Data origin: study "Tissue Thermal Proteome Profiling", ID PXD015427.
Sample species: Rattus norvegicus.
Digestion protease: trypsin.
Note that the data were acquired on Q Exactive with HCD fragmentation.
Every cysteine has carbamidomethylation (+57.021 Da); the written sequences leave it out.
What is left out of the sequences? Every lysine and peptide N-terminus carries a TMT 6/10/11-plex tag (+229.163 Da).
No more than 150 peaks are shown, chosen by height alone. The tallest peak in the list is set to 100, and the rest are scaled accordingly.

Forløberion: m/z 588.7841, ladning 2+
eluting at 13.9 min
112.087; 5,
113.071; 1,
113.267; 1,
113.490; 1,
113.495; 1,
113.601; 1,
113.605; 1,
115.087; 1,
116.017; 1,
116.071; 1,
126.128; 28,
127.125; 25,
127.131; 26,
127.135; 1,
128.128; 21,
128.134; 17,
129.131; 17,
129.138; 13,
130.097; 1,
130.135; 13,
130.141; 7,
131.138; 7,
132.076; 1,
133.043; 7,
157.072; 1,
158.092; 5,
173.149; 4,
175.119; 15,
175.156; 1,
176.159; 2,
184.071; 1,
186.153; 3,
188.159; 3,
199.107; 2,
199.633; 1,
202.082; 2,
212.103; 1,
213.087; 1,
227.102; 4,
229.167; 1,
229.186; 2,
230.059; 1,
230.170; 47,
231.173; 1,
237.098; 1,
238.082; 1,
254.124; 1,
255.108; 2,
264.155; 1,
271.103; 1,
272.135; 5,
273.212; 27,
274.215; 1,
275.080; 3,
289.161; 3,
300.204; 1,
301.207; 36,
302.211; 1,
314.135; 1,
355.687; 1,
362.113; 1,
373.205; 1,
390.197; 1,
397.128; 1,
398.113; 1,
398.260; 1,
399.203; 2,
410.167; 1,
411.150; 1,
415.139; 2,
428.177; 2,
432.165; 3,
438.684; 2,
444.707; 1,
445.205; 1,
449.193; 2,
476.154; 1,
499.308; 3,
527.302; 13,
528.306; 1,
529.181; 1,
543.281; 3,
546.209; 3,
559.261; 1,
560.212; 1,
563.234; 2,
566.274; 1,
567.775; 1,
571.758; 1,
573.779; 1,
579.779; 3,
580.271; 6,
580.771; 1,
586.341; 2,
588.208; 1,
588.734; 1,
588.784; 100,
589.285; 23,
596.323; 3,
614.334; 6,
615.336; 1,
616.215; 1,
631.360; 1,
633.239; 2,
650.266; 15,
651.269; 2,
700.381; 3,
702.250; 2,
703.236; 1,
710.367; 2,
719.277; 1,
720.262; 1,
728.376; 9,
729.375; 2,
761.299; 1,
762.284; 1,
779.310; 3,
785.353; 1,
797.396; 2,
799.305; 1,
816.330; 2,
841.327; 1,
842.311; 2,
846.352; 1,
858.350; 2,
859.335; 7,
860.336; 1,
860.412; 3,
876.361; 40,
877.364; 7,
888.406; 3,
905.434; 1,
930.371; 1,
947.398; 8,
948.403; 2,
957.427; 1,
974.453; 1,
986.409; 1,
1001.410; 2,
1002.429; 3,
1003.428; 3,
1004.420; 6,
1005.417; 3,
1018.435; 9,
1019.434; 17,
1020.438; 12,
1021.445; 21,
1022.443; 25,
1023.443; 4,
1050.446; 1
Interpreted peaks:
y1 +R	175.119
y2 +N	289.161
y3 +C	449.193
y4 +N	563.234
y5 +S	650.266
y6 +E	779.310
y7 +P	876.361
y7^2	438.684
b1 +A	301.207
b2 +P	398.260
b3 +E	527.302
b4 +S	614.334
b5 +N	728.376
b6 +C	888.406
y1-NH3	158.092
y2-NH3	272.135
y3-NH3	432.165
y4-NH3	546.209
y5-NH3	633.239
y6-H2O	761.299
y6-NH3	762.284
y7-H2O	858.350
y7-NH3	859.335
b4-H2O	596.323
b5-H2O	710.367
a1	273.212
a3	499.308
a4	586.341
a5	700.381
a6	860.412
prec-H2O^2	579.779
prec-NH3^2	580.271
prec^2	588.784
SN-H2O internal	184.071
PE-CO internal	199.107
SN internal	202.082
PE internal	227.102
NC internal	275.080
PES internal	314.135
SNC internal	362.113
PESN internal	428.177
SNCN internal	476.154
PESNC internal	588.208
PESNCN internal	702.250
immonium R-NH3	112.087
immonium C(cam)	133.043
cleaved tag	230.170
reporter	126.128
reporter	127.125
reporter	127.131
reporter	127.135
reporter	128.128
reporter	128.134
reporter	129.131
reporter	129.138
reporter	130.135
reporter	130.141
reporter	131.138
cleaved tag M+1	231.173
a1 M+1	274.215
b1 M+1	302.211
b3 M+1	528.306
prec-NH3^2 M+1	580.771
prec^2 M+1	589.285
b4 M+1	615.336
y5 M+1	651.269
b5 M+1	729.375
y7-NH3 M+1	860.336
y7 M+1	877.364
Best candidate: APESNCNR (prob. 0.99)
Mods: only the fixed ones | Chemical formula: C43[13C]4H78N15[15N]O17S | Precursor mass error: -1.7 ppm | Backbone bonds with an ion: 7 of 7 | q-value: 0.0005 | Protein's organism: Rattus norvegicus | Stretches of unproven order: none